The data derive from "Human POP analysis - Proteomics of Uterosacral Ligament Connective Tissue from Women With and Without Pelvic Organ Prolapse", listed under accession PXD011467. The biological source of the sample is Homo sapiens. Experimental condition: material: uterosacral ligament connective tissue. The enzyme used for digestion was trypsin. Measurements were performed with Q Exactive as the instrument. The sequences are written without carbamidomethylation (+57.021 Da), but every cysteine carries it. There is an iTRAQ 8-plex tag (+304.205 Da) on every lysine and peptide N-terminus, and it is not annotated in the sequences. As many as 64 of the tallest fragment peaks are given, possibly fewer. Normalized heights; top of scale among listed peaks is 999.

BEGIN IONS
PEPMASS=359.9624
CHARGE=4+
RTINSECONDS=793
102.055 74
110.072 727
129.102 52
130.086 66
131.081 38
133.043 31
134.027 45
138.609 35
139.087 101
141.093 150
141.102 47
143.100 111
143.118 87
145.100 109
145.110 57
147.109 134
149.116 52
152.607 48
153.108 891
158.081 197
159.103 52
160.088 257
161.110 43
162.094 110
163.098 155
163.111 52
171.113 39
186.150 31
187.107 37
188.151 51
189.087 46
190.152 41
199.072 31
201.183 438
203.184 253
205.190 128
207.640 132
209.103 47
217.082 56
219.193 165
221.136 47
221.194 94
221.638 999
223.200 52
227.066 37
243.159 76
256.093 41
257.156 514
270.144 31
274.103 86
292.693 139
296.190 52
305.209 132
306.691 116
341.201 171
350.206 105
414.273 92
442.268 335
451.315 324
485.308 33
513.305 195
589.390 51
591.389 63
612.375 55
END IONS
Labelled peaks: 102.06: Imm-E; 110.07: Imm-H; 143.12: internal AV-CO; 171.11: internal AV; 187.11: internal VS; 189.09: internal SE-CO; 199.07: internal SE-H2O; 217.08: internal SE; 221.64: b1++; 256.09: internal SEG-H2O; 257.16: b2++; 274.10: internal SEG; 296.19: y3-H2O++; 305.21: whole tag; 306.69: b3++; 341.20: b4-H2O++; 350.21: b4++; 414.27: a1; 442.27: b1; 451.32: y1; 485.31: a2; 513.31: b2; 612.38: b3
Peptide call: HAVSEGTK, 0.95
Theoretical neutral mass: 1435.8245 Da; Matched intensity: 48%; Cleavages seen: 5 of 7; Residues whose order the peaks leave open: E5-T7